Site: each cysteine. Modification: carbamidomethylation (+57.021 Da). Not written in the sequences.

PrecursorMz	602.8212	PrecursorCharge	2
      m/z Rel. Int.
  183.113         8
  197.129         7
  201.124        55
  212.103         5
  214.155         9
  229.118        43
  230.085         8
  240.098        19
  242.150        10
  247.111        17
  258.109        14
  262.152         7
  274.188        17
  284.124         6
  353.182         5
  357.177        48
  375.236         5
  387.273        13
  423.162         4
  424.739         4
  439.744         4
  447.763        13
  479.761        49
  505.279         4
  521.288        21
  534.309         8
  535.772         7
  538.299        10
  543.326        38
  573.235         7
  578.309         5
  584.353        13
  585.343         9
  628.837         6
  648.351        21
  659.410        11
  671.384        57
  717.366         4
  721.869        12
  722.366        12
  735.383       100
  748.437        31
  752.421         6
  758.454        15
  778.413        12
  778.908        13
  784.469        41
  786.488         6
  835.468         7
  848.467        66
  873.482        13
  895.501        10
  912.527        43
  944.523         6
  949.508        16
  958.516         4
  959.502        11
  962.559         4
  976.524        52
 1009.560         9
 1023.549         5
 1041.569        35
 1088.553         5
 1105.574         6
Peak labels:
274.188 → y2 +VR
387.273 → y3 +I
534.309 → y4 +M(+15.99)
648.351 → y5 +N
735.383 → y6 +S
848.467 → y7 +L
424.739 → y7 2+
976.524 → y8 +Q
1105.574 → y9 +E
229.118 → b2 +VE
357.177 → b3 +Q
584.353 → y5-CH4SO
671.384 → y6-CH4SO
717.366 → y6-H2O
784.469 → y7-CH4SO
912.527 → y8-CH4SO
958.516 → y8-H2O
959.502 → y8-NH3
479.761 → y8-H2O 2+
201.124 → a2
214.155 → internal QL-CO
240.098 → internal EQ-H2O
242.150 → internal QL
258.109 → internal EQ
Peptide matches:
- VEQLSNM(+15.99)IVR	0.99
Modified residues: oxidation on M7
Elemental formula: C50H89N15O17S
Monoisotopic mass: 1203.6282 Da
Intensity explained: 62%
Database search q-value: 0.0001
From protein: Transforming growth factor beta-1 proprotein (TGFB1, P01137)
Precursor neutral mass: 1203.628 Da
Residues the ladder does not order: V9-R10
Probably mixed in: VM(+15.99)LGETNPADSKPGTIR (3+, m/z 601.31): b2 247.111, y5 543.326, y7 758.454, y8 873.482, y9 944.523, y10 1041.569

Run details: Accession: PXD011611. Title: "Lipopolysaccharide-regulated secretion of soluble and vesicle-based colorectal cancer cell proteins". The biological material was derived from Homo sapiens. Experimental condition: health: colorectal cancer. Enzyme: trypsin. Which instrument and fragmentation? Q Exactive and HCD.